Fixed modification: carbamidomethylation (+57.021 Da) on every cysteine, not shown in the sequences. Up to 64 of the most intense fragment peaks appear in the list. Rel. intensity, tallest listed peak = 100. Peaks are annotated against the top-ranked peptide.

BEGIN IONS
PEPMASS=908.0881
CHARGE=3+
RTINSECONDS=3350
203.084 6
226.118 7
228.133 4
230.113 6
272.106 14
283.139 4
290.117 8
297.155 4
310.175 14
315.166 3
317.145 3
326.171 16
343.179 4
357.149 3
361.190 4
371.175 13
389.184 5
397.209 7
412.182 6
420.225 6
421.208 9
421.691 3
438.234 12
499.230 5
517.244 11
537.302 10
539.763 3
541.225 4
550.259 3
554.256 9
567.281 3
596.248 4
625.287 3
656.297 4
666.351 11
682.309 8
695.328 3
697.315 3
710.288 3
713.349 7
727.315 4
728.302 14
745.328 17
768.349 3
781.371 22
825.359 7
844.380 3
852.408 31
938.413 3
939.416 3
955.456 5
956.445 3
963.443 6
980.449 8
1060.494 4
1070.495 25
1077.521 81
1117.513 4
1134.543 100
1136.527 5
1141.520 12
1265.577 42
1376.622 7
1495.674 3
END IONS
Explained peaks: y2 +YK (310.175) | y3 +Q (438.234) | y4 +V (537.302) | y5 +E (666.351) | y6 +D (781.371) | y7 +A (852.408) | y9 +PQ (1077.521) | y10 +G (1134.543) | y11 +M (1265.577) | y12^2 +Q (697.315) | b2 +MA (203.084) | b3 +S (290.117) | b4 +V (389.184) | b5 +Q (517.244) | b8 +GGN (745.328) | b10 +PL (955.456) | b11 +D (1070.495) | b12 +A (1141.520) | y3-H2O (420.225) | y3-NH3 (421.208) | y8-NH3 (963.443) | y9-NH3 (1060.494) | y10-NH3 (1117.513) | y12-NH3 (1376.622) | y18-H2O^2 (980.449) | b3-H2O (272.106) | b4-H2O (371.175) | b5-H2O (499.230) | b8-H2O (727.315) | b8-NH3 (728.302) | b9-NH3 (825.359) | a4 (361.190) | internal PQ (226.118) | internal VQ (228.133) | internal TQ (230.113) | internal GPQ (283.139) | internal PQA (297.155) | internal SVQ (315.166) | internal STQ (317.145) | internal PLD (326.171) | internal QGGN (357.149) | internal PLDA (397.209) | internal PQAD (412.182) | internal PQADE (541.225)
Sequence: MASVQGGNPLDASTQMGPQADEVQYK
Confidence: 99%
Modified residues: none | Chemical formula: C113H180N32O42S2 | Calculated monoisotopic mass: 2721.2374 Da | Error: +1.9 ppm | Share of listed intensity explained: 88% | Cleavages seen: 18 of 25 | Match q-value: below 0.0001 | From protein: aldehyde dehydrogenase (NAD(+)) (SMACR_03900, A0A8S8ZNS5) | Location: 315-340 | Order not shown by the fragments: M1-A2, G6-N8, P9-L10, S13-T14, P18-Q19, Y25-K26

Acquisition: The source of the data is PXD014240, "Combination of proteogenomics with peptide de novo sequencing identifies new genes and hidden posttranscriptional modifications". This sample is of Sordaria macrospora origin. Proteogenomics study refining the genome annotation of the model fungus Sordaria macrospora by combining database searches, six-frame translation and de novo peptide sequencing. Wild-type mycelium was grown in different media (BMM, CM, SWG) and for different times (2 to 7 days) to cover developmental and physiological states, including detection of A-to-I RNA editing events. Recorded for this sample: strain: R19027 (wild type); genotype: wild type; genome: PRJNA391581; material: mycelium; time: 7 days; medium: BMM liquid medium; method: trypsin digestion, pH 8. Enzyme used for proteolysis: trypsin.